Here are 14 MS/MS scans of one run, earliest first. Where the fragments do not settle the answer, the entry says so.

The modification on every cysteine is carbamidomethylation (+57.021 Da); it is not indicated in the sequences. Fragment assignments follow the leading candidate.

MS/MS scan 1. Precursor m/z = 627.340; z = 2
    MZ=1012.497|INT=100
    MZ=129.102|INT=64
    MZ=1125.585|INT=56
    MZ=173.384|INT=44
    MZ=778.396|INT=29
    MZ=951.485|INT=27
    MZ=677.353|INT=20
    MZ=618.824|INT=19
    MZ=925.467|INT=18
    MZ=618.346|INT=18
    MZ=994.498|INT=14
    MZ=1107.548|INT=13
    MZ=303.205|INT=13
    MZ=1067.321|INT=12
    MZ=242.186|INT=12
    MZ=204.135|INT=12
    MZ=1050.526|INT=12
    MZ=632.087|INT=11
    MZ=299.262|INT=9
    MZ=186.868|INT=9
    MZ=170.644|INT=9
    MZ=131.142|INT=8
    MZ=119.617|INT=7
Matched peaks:
mz,ion
204.14,y2 +GK
303.21,y3 +V
677.35,y7
778.40,y8 +T
925.47,y9 +F
1012.50,y10 +S
1125.59,y11 +L
242.19,b2 +KL
951.49,b9
1107.55,b11 +VG
129.10,y1-H2O
994.50,y10-H2O
618.35,p-H2O++
618.82,p-NH3++
Best match: KLSFTGSTEVGK (confidence 0.99)
Intensity explained: 77%

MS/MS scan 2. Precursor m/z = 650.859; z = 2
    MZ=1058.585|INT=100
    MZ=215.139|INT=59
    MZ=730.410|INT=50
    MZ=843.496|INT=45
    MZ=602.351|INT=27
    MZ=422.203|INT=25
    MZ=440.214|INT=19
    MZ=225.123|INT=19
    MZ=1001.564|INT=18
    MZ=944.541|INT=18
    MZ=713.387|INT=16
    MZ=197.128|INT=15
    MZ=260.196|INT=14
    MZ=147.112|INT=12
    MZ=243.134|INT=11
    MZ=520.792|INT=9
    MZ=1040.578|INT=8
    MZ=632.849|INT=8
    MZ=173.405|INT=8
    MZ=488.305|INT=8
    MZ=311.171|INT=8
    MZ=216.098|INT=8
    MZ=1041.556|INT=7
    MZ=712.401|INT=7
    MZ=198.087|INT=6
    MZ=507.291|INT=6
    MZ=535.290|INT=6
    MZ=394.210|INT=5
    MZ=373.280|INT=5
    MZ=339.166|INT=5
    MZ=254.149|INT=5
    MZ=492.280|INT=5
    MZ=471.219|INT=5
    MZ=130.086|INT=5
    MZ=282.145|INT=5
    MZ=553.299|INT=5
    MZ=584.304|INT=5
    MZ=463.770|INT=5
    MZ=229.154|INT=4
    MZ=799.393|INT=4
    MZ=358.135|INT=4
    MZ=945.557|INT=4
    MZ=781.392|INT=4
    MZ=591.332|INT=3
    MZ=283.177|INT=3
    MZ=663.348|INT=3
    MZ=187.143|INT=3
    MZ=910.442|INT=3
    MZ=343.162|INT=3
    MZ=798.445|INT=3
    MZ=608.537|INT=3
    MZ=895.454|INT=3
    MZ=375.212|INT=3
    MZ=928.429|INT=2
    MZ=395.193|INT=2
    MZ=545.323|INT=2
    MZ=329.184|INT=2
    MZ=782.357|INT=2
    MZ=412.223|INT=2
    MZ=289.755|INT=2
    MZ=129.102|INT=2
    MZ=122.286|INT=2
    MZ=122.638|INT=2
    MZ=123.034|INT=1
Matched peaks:
mz,ion
147.11,y1 +K
260.20,y2 +L
373.28,y3 +I
488.31,y4 +D
602.35,y5 +N
730.41,y6 +Q
843.50,y7 +L
944.54,y8 +T
1001.56,y9 +G
1058.59,y10 +G
243.13,b2 +EL
928.43,b9
129.10,y1-H2O
130.09,y1-NH3
712.40,y6-H2O
713.39,y6-NH3
463.77,y8-H2O++
492.28,y9-H2O++
1040.58,y10-H2O
1041.56,y10-NH3
520.79,y10-H2O++
225.12,b2-H2O
282.15,b3-H2O
339.17,b4-H2O
440.21,b5-H2O
553.30,b6-H2O
215.14,a2
198.09,int. GGT-H2O
216.10,int. GGT
329.18,int. LGGT
343.16,int. NDI
358.14,int. QND
471.22,int. LQND
Best match: ELGGTLQNDILK (confidence 0.99)
Intensity explained: 77%

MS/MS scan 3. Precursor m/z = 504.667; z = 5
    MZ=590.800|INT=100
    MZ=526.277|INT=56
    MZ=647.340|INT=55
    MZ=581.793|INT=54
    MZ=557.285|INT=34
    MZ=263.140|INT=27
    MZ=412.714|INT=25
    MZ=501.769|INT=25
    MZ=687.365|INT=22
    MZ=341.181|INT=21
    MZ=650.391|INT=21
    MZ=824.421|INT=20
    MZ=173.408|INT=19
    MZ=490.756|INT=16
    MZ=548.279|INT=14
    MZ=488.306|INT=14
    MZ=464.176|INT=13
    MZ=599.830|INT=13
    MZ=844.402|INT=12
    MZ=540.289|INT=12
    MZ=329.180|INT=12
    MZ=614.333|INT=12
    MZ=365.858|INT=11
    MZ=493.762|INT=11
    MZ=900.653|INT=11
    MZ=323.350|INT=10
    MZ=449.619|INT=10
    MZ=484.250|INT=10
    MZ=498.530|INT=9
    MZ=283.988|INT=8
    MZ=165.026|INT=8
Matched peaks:
mz,ion
540.29,y5
687.37,y6 +F
824.42,y7 +H
412.71,y7++
490.76,y9++ +GV
526.28,y10++ +A
590.80,y11++ +E
647.34,y12++ +L
341.18,b3 +PDK
650.39,b6 +PLV
557.29,b10++
329.18,y3-NH3
581.79,y11-H2O++
484.25,b9-H2O++
548.28,b10-H2O++
Best match: PDKPLVTM(+15.99)SQLLEAGVHFGHQAK (confidence 0.90)
Intensity explained: 69%

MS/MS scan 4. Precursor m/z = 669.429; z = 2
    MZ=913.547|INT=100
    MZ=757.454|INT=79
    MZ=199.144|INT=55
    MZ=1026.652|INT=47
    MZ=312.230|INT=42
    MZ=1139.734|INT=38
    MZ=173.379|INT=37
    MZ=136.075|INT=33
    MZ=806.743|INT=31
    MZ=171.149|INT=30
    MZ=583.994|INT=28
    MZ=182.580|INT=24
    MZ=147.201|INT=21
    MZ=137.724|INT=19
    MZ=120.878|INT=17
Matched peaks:
mz,ion
757.45,y9
913.55,y11 +GV
1139.73,y13 +IL
199.14,b2 +VV
312.23,b3 +I
171.15,a2
Best match: VVILGVGAAGVAIAK (confidence 0.90)
Intensity explained: 57%

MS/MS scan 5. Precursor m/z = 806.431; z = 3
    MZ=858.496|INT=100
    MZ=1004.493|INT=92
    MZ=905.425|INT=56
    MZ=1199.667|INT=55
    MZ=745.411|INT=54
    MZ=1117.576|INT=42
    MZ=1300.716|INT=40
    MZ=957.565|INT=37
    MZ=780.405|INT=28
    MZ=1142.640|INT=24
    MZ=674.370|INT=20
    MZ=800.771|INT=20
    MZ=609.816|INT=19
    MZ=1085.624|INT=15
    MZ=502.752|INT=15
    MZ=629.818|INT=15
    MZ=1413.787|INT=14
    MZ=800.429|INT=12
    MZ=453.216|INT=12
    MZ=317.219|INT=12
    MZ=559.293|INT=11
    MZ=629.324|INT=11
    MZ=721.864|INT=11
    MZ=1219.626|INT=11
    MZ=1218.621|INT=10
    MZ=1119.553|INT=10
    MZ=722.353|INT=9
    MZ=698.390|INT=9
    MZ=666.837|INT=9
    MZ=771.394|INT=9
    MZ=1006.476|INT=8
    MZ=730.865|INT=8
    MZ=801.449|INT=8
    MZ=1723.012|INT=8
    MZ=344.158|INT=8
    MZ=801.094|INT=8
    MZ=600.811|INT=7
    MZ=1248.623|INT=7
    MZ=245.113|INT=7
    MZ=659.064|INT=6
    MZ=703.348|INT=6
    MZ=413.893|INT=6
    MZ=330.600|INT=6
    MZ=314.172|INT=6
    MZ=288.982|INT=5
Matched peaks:
mz,ion
317.22,y3 +GLK
674.37,y6 +EEV
745.41,y7 +A
858.50,y8 +I
957.57,y9 +V
1085.62,y10 +Q
1142.64,y11 +G
1199.67,y12 +G
1300.72,y13 +T
1413.79,y14 +L
703.35,b6
905.43,b8 +MA
453.22,b8++
1004.49,b9 +V
502.75,b9++
1117.58,b10 +L
559.29,b10++
1218.62,b11 +T
609.82,b11++
666.84,b13++ +GG
730.87,b14++ +Q
780.41,b15++ +V
600.81,b11-H2O++
629.32,b12-H2O++
629.82,b12-NH3++
721.86,b14-H2O++
722.35,b14-NH3++
771.39,b15-H2O++
800.43,p-H2O+++
314.17,int. IAE
344.16,int. TGGQ
1219.63,b11 13C
Best match: KAM(+15.99)LQDMAVLTGGQVIAEEVGLK (confidence 0.85); else KAMLQDM(+15.99)AVLTGGQVIAEEVGLK (confidence 0.10)
The peaks do not settle the modification site.
Intensity explained: 88%

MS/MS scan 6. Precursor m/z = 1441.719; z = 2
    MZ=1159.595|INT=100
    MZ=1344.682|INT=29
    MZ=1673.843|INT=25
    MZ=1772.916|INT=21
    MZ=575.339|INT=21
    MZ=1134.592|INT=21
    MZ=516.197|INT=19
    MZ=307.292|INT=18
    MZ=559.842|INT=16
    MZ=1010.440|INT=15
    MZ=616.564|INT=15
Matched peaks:
mz,ion
575.34,y5
1159.60,y11
1344.68,y13 +NA
1134.59,y24++
516.20,b5
Best match: DDVGEVPLGGTAVGTGLNAPPGFADGVLMR (confidence 0.60)

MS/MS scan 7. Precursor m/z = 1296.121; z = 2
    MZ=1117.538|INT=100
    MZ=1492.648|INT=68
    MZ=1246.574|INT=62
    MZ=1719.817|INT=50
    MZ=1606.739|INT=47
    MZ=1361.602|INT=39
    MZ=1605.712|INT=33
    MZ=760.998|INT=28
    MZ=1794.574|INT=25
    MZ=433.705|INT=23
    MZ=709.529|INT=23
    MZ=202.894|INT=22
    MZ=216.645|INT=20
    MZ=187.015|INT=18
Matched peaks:
mz,ion
1117.54,y10
1246.57,y11 +E
1361.60,y12 +D
1492.65,y13 +M
1605.71,y14 +L
Best match: AFVTEPDILLMDEPMGALDEQTR (confidence 0.60)

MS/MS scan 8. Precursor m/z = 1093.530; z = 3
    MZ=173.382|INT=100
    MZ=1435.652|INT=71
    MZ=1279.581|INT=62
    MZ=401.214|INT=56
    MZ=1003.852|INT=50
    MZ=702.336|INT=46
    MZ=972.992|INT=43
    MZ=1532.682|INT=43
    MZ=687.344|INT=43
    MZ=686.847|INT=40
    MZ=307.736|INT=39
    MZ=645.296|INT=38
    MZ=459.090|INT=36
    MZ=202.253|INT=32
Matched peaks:
mz,ion
401.21,y3 +PER
702.34,y6 +EAT
1279.58,y11
1435.65,y13 +GV
Best match: TVM(+15.99)ITGDNPLTAAAIASEAGVDDYLAEATPER (confidence 0.60)

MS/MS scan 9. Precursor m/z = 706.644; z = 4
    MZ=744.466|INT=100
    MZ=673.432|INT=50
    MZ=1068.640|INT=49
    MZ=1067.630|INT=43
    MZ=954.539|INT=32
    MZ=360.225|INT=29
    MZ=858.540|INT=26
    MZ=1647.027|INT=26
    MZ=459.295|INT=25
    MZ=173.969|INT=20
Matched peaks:
mz,ion
360.23,y3 +VNK
459.30,y4 +V
673.43,y6 +TL
744.47,y7 +A
954.54,b9
1067.63,b10 +I
1068.64,b10 13C
Best match: VMQSGKPLLIIAEDVDGEALATLVVNK (confidence 0.60)

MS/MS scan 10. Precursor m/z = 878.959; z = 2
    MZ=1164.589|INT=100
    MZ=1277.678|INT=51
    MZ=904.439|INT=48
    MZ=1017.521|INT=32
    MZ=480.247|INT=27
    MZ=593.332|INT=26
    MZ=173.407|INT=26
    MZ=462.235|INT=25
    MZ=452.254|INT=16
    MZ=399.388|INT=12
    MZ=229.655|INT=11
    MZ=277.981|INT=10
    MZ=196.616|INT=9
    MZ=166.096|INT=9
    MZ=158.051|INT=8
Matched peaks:
mz,ion
904.44,y8
1017.52,y9 +I
1164.59,y10 +F
1277.68,y11 +I
480.25,b5
593.33,b6 +I
462.24,b5-H2O
452.25,a5
Best match: (-17.03)-QAPSIIFIDEIDSIGR (confidence 0.90)
Intensity explained: 79%

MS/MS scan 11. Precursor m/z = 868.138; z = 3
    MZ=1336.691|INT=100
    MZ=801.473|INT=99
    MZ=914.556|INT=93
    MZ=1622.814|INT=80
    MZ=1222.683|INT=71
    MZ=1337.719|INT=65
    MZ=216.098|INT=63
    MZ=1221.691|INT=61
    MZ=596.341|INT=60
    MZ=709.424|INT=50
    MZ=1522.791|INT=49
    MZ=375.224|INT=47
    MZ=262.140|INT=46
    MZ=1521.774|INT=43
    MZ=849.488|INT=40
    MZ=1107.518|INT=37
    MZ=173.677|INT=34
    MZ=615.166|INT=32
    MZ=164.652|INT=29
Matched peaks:
mz,ion
262.14,y2 +DK
375.22,y3 +L
801.47,y7
914.56,y8 +L
1336.69,y12
1521.77,y14 +GQ
1622.81,y15 +T
216.10,b2 +SQ
596.34,b6
709.42,b7 +I
849.49,b9-H2O
1522.79,y14 13C
Best match: SQPVALITGITGQDGSYLAELLLDK (confidence 0.90)
Intensity explained: 70%

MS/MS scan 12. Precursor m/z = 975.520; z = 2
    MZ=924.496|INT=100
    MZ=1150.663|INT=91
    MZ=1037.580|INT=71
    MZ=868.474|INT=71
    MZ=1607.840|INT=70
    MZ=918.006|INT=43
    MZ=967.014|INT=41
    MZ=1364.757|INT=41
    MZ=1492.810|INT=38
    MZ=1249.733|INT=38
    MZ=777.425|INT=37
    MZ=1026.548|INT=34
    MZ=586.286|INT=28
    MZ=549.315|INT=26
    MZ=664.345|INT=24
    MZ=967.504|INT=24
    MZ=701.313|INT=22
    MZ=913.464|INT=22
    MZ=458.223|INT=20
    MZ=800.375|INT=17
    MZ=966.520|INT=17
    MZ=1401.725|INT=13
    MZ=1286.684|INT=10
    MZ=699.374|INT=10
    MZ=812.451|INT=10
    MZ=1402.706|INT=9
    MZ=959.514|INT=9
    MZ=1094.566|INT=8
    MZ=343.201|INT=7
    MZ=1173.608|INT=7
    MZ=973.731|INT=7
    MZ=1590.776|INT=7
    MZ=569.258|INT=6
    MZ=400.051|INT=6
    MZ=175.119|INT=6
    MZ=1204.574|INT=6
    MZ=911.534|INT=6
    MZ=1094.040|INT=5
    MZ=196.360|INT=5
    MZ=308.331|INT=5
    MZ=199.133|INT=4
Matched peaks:
mz,ion
175.12,y1 +R
549.32,y4 +NIF
664.35,y5 +D
777.43,y6 +I
924.50,y7 +F
1037.58,y8 +L
1150.66,y9 +L
1249.73,y10 +V
1364.76,y11 +D
1492.81,y12 +Q
1607.84,y13 +D
868.47,y14++ +K
918.01,y15++ +V
343.20,b3 +DVK
458.22,b4 +D
586.29,b5 +Q
701.31,b6 +D
800.38,b7 +V
913.46,b8 +L
1026.55,b9 +L
1173.61,b10 +F
1286.68,b11 +I
1401.73,b12 +D
569.26,b5-NH3
966.52,p-H2O++
967.01,p-NH3++
Best match: DVKDQDVLLFIDNIFR (confidence 0.99)
Intensity explained: 88%

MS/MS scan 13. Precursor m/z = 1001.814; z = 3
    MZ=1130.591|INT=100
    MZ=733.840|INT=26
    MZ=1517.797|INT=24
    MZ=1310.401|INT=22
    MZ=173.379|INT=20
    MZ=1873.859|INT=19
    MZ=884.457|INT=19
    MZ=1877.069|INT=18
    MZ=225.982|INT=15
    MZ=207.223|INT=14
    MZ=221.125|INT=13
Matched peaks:
mz,ion
1130.59,y11
733.84,b12++
1873.86,b15 +MYI
221.13,a2
Best match: FTDQSRPDYINEMYIPMGLTAENVAK (confidence 0.60)

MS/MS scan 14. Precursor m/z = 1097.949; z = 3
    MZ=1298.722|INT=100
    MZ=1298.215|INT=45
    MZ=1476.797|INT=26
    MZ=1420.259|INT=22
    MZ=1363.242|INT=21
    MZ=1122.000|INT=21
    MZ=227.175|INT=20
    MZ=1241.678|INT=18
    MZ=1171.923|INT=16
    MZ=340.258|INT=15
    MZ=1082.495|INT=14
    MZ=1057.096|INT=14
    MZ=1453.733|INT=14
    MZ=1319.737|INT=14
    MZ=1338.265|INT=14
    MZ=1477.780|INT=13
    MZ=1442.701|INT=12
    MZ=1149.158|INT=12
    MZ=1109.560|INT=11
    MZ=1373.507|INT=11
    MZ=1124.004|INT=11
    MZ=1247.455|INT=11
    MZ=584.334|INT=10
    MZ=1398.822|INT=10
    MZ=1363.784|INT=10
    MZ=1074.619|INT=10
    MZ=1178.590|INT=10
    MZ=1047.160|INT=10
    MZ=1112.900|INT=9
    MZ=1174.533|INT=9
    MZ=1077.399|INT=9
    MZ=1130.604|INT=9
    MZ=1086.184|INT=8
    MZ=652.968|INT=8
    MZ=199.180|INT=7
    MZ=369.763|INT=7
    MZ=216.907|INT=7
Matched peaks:
mz,ion
1130.60,y9
1298.22,y23++
1420.26,y25++ +DE
1476.80,y26++ +L
227.18,b2 +LL
340.26,b3 +I
199.18,a2
1298.72,y23++ 13C
Best match: LLILDEPTTALDVTIQAQILELLEDLKDR (confidence 0.60)

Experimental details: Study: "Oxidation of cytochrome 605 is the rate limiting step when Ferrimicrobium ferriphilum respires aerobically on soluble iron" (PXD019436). Source organism: Ferrimicrobium acidiphilum DSM 19497. Recorded for this sample: strain: DSM 19497; material: cells. The peptides come from proteins digested with trypsin. The peptide ions were fragmented by HCD; the mass spectrometer was Orbitrap Fusion.